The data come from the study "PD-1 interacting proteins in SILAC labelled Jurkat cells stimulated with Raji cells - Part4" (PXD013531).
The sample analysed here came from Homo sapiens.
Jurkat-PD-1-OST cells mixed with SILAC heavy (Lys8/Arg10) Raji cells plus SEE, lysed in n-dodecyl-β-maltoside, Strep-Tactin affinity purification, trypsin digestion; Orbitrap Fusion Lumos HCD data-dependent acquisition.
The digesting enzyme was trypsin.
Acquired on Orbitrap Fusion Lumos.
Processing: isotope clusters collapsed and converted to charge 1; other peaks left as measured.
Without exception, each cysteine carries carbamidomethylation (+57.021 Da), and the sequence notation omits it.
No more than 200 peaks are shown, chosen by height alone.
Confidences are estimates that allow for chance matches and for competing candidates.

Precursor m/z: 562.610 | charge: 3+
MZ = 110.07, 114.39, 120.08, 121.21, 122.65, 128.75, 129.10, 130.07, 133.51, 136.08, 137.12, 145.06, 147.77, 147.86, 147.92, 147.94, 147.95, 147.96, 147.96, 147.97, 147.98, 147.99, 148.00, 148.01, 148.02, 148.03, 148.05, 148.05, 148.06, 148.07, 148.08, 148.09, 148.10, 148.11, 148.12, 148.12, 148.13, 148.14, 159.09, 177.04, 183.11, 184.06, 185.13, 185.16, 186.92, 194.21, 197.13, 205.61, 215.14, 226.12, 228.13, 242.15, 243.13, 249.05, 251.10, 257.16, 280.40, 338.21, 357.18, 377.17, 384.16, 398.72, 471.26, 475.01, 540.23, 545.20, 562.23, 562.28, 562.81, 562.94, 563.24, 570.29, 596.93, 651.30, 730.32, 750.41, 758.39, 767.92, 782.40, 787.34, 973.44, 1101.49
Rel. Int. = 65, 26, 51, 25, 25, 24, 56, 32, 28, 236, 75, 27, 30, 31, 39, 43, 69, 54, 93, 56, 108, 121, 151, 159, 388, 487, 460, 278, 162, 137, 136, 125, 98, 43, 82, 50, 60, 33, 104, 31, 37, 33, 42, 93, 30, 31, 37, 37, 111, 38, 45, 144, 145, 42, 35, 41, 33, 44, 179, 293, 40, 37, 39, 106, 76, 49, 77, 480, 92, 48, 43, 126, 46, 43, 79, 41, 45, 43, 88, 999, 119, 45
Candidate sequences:
1. EILGTAQSVGCNVDGR(+10) (confident, 99%)
Modifications: a heavy SILAC label on R16
Monoisotopic mass: 1684.8078 Da
Matched intensity: 25%
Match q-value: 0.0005
Protein: Large ribosomal subunit protein uL11 (RPL12, P30050)
Stretches of unproven order: E1-I2, L3-A6, S8-V9, N12-V13
Peaks accounted for:
  185.13 y1
  215.14 a2
  242.15 y2
  243.13 b2
  338.21 b3-H2O
  357.18 y3
  570.29 y5
  730.32 y6
  782.40 b8-H2O
  787.34 y7
  973.44 y9
  1101.49 y10